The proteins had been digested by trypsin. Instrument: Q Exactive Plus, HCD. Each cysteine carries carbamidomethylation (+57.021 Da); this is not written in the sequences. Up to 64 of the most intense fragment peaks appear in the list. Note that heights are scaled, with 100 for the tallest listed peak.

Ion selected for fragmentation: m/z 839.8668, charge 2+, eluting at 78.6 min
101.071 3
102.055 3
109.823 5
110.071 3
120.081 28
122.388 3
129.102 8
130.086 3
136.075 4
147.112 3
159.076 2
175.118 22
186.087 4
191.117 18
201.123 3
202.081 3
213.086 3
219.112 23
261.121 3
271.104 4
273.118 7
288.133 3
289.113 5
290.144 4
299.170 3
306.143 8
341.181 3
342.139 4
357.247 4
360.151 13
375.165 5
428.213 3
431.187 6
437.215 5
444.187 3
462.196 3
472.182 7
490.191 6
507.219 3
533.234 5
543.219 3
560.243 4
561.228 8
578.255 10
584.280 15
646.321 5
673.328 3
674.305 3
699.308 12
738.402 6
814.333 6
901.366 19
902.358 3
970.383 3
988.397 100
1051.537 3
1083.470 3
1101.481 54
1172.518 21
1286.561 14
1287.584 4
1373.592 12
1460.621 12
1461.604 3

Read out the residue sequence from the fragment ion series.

The precursor has m/z 839.8668 and charge 2+, which gives a neutral mass of 1677.719 Da.

y series | from C-terminus | start H2O + H+ (19.018):
y1 175.118: +156.100 = R
y2 290.144: +115.026 = D
y3 437.215: +147.071 = F
y4 584.280: +147.065 = F
y5 699.308: +115.028 = D
y6 814.333: +115.025 = D
y7 901.366: +87.033 = S
y8 988.397: +87.031 = S
y9 1101.481: +113.084 = L/I
y10 1172.518: +71.037 = A
y11 1286.561: +114.043 = N
y12 1373.592: +87.031 = S
y13 1460.621: +87.029 = S
Step from the final y ion to the whole peptide (MH+): 218.11 = possibly A + F (order not shown)

b series, reading in from the N-terminus, initial value a proton (1.007):
b2 219.112: +218.105 = possibly A + F (order not shown)
b3 306.143: +87.031 = S
b5 507.219: +201.076 = possibly N + S (order not shown)
b6 578.255: +71.036 = A

Result: [218.105 Da]SSNALSSDDFFDR, incomplete where a mass is shown. Read L as L or I.

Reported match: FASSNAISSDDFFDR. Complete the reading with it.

FA accounts for the 218.105 gap (calc. 218.106).
The whole peptide comes to 1677.727 Da, against 1677.719 measured.

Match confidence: 90%
Explained peaks:
imm(F): 120.081
int. AS: 159.076
y1: 175.118
int. NA: 186.087
a2: 191.117
int. IS: 201.123
int. SN: 202.081
b2: 219.112
int. SSN-H2O: 271.104
y2-NH3: 273.118
b3-H2O: 288.133
int. SSN: 289.113
y2: 290.144
int. NAI: 299.170
b3: 306.143
int. ASSN: 360.151
b4-H2O: 375.165
y3: 437.215
b5-NH3: 490.191
b5: 507.219
b6-H2O: 560.243
b6-NH3: 561.228
b6: 578.255
y4: 584.280
b7-H2O: 673.328
y5: 699.308
y6: 814.333
y7: 901.366
y8-H2O: 970.383
y8: 988.397
y9-H2O: 1083.470
y9: 1101.481
y10: 1172.518
y11: 1286.561
y12: 1373.592
y13: 1460.621